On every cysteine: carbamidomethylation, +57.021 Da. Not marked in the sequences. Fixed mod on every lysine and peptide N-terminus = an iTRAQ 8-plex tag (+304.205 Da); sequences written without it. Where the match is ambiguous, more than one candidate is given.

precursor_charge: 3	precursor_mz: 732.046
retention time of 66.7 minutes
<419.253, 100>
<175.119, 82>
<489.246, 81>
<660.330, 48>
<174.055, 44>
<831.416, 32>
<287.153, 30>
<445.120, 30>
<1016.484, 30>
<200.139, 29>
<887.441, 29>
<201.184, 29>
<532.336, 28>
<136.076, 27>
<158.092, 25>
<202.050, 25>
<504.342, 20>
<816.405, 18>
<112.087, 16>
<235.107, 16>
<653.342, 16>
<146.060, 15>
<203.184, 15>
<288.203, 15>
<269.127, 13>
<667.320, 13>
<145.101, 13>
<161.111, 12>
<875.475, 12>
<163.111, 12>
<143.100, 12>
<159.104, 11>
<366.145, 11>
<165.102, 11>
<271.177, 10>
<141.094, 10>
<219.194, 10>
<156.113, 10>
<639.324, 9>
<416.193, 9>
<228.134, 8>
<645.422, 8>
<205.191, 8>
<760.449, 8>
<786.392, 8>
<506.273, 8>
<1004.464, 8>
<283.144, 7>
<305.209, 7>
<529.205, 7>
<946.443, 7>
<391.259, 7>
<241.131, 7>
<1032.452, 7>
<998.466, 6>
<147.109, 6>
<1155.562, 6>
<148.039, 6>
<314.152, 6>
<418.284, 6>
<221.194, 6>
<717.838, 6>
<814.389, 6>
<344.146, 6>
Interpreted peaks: 175.119 is y1, 288.203 is y2, 506.273 is y3, 653.342 is y4, 816.405 is y5, 887.441 is y6, 1016.484 is y7, 660.330 is y9++, 717.838 is y10++, 419.253 is b1, 532.336 is b2, 645.422 is b3, 760.449 is b4, 875.475 is b5, 158.092 is y1-NH3, 271.177 is y2-NH3, 489.246 is y3-NH3, 998.466 is y7-H2O, 1155.562 is y8-NH3, 391.259 is a1, 504.342 is a2, 235.107 is AY internal, 344.146 is LDD internal, 366.145 is FW[Dioxidation] internal, 529.205 is YFW[Dioxidation] internal, 112.087 is R-NH3 immonium, 136.076 is Y immonium, 305.209 is intact tag
Likeliest peptide: NILDDFREAYFW[Dioxidation]LR
Match probability: 90%
Modifications: dioxidation on W12
Explained intensity: 57%
Backbone bonds with an ion: 12 of 13
Neutral mass: 2193.116 Da

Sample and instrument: Derived from Rattus rattus. Recorded for this sample: material: INS-1E insulinoma cells; strain: INS-1E. Proteins were subjected to digestion with trypsin. Mass spectrometer LTQ Orbitrap Velos, fragmentation HCD.